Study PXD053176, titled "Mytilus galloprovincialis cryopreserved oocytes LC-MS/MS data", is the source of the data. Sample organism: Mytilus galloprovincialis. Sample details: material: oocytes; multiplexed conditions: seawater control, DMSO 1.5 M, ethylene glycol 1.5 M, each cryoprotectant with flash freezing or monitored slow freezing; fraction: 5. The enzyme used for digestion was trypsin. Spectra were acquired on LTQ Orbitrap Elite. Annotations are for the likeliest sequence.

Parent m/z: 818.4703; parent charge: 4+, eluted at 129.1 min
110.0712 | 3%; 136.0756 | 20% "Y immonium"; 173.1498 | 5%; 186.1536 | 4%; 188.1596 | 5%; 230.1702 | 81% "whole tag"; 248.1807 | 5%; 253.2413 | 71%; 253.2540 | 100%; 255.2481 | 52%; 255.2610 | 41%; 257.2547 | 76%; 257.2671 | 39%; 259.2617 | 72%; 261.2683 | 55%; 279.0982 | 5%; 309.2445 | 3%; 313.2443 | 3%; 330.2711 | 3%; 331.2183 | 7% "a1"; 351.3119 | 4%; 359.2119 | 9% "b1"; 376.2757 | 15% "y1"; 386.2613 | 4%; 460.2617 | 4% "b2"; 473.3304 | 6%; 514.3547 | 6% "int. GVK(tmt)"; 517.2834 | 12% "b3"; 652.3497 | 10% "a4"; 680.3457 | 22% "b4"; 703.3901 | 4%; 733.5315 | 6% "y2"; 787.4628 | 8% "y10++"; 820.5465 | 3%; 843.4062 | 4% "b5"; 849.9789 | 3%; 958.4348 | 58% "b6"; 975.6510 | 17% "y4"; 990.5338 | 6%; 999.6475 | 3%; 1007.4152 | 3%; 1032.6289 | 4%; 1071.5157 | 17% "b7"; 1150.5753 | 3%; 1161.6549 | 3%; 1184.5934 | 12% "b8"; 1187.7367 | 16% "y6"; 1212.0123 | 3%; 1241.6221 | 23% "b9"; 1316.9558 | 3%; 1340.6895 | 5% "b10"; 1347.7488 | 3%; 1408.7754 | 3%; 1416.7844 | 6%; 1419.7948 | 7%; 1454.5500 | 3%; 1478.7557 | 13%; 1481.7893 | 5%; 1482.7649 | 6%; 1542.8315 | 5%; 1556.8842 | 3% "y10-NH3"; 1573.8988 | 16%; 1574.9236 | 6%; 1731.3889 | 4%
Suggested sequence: (tmt)-ETGYYDLLGVK(tmt)PTSTPDEIK(tmt)K(tmt) 99%
Modified residues: a TMT 6/10/11-plex tag on the N-terminus, a TMT 6/10/11-plex tag on K11, a TMT 6/10/11-plex tag on K20 and a TMT 6/10/11-plex tag on K21; Molecular formula: C138[13C]16H248N28[15N]4O44; Share of listed intensity explained: 34%; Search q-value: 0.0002; Species: Mytilus galloprovincialis; Neutral mass: 3269.852 Da; Order taken from the database: P12-T15, P16-D17, E18-I19